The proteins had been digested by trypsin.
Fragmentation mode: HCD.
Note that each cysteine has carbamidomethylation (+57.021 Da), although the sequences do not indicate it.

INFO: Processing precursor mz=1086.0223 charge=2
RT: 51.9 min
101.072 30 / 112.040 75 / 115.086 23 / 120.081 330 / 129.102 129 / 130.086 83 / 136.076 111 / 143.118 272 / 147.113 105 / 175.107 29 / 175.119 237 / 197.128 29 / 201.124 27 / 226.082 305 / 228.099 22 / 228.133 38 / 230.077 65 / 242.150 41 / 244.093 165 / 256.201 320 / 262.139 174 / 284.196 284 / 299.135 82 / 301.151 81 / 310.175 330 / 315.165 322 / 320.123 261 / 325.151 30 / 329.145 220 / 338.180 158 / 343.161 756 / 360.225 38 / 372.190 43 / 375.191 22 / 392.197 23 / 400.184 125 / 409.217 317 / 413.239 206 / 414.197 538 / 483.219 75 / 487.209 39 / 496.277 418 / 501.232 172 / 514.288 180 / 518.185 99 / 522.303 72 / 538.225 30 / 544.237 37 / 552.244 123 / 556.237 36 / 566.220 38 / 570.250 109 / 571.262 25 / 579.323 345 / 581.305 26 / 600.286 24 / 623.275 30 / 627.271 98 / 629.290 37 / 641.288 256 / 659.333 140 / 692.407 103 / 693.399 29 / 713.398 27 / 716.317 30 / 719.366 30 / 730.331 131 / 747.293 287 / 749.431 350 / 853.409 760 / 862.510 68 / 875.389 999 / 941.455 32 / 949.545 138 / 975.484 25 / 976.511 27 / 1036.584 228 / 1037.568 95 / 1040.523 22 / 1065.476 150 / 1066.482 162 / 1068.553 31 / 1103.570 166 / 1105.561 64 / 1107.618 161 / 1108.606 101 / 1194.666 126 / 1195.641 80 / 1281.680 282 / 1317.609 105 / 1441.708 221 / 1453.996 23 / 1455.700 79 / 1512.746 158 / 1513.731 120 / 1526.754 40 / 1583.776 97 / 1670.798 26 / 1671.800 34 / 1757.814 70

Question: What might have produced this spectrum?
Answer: [+42.0106]-SNVASSAACSSASSLGLGLAYR
Est. probability: 99%

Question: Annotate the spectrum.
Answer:
b3+: 343.16
b4+: 414.20
y7+: 749.43
y5+: 579.32
a3+: 315.17
y3+: 409.22
b2-H2O+: 226.08
internal LGL: 284.20
y13+: 1281.68
b7-H2O+: 641.29
y1+: 175.12
y10+: 1036.58
y14+: 1441.71
b5+: 501.23
b2+: 244.09
y11+: 1107.62
y15+: 1512.75
y2+: 338.18
y9+: 949.55
b8+: 730.33
y12+: 1194.67
Y immonium: 136.08
b6-H2O+: 570.25
y6+: 692.41
y16+: 1583.78
b5-H2O+: 483.22
y4+: 522.30
y18+: 1757.81
y8+: 862.51
internal NVAS: 372.19
internal GLA: 242.15
internal GLG: 228.13
y17+ 13C: 1671.80
b3-H2O+: 325.15
internal SL: 201.12
y17+: 1670.80
y3-NH3+: 392.20

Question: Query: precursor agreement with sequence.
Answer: The m/z should be 1086.0235 in theory, so the error is -1.1 ppm.